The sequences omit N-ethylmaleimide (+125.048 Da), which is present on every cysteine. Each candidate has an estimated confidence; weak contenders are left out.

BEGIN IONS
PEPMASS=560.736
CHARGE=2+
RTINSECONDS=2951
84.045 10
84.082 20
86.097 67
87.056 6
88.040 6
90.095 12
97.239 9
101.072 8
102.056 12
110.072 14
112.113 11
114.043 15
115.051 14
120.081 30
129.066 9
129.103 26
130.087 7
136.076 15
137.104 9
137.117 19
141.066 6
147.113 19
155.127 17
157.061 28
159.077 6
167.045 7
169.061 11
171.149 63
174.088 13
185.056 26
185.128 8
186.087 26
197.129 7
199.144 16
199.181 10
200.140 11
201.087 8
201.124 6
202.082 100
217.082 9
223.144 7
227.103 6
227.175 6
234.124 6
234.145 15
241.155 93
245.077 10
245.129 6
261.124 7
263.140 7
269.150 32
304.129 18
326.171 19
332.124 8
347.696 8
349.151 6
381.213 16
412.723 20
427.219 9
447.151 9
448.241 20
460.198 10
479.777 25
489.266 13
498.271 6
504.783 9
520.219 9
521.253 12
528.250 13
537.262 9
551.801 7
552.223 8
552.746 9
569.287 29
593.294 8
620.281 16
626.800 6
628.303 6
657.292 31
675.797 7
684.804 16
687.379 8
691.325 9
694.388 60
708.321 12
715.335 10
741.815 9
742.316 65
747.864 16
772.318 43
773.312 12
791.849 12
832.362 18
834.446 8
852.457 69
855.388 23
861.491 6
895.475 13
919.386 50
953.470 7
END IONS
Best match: SNFDEM[Oxidation]FSK
Reliability: 0.99
Modifications: oxidation on M6 | Bond coverage: 7 of 8 | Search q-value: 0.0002 | Measured neutral mass: 1119.457 Da | Order taken from the database: S1-N2
Explained peaks: 202.082 = b2, 919.386 = y7, 772.318 = y6, 657.292 = y5, 120.081 = immonium F, 129.103 = y1-H2O, 185.056 = b2-NH3, 855.388 = y7-CH4SO, 84.082 = immonium K-NH3, 147.113 = y1, 381.213 = y3, 234.145 = y2, 174.088 = a2, 528.250 = y4, 708.321 = y6-CH4SO, 102.056 = immonium E, 84.045 = immonium E-H2O, 460.198 = y7^2+, 447.151 = b4-NH3, 593.294 = y5-CH4SO, 552.223 = prec-NH3^2+, 332.124 = b3-NH3, 130.087 = y1-NH3, 88.040 = immonium D, 87.056 = immonium N, 349.151 = b3

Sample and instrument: In terms of species, the sample is from Drosophila melanogaster. Digest: trypsin. Instrument = Q Exactive Plus; fragmentation = HCD.